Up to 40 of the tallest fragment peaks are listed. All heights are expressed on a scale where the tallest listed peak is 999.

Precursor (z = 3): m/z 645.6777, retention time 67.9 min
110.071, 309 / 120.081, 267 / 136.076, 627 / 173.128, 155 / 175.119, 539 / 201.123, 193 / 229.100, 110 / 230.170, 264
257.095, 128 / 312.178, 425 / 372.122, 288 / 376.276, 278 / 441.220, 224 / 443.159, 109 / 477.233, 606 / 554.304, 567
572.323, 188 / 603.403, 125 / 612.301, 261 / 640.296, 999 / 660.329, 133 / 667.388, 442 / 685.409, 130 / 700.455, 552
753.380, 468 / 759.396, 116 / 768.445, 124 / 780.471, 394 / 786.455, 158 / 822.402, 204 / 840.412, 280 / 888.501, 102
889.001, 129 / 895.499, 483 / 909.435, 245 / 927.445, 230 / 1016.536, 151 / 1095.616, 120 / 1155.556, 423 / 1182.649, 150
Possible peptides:
1) [TMT6plex]-SC[Carbamidomethyl]YLSSLDLLLEHR (99%)
PTMs: a TMT 6/10/11-plex tag on the N-terminus and carbamidomethylation on C2; Formula: C82[13C]4H140N21[15N]O26S; Monoisotopic mass: 1934.0134 Da; Share of listed intensity explained: 74%; Bond coverage: 12 of 13; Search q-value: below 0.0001; Protein's organism: Mus musculus
Identified fragments: {"175.119": "y1", "312.178": "y2", "441.220": "y3", "554.304": "y4", "667.388": "y5", "780.471": "y6", "895.499": "y7", "1095.616": "y9", "1182.649": "y10", "477.233": "b2", "640.296": "b3", "753.380": "b4", "840.412": "b5", "927.445": "b6", "1155.556": "b8", "822.402": "b5-H2O", "909.435": "b6-H2O", "612.301": "a3", "173.128": "int. LS-CO", "201.123": "int. LS", "110.071": "imm H", "136.076": "imm Y", "230.170": "whole tag"}

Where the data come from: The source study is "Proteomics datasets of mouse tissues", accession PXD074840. Biological source: Mus musculus. Proteins were digested with trypsin. Run on Orbitrap Exploris 240, fragmented with HCD.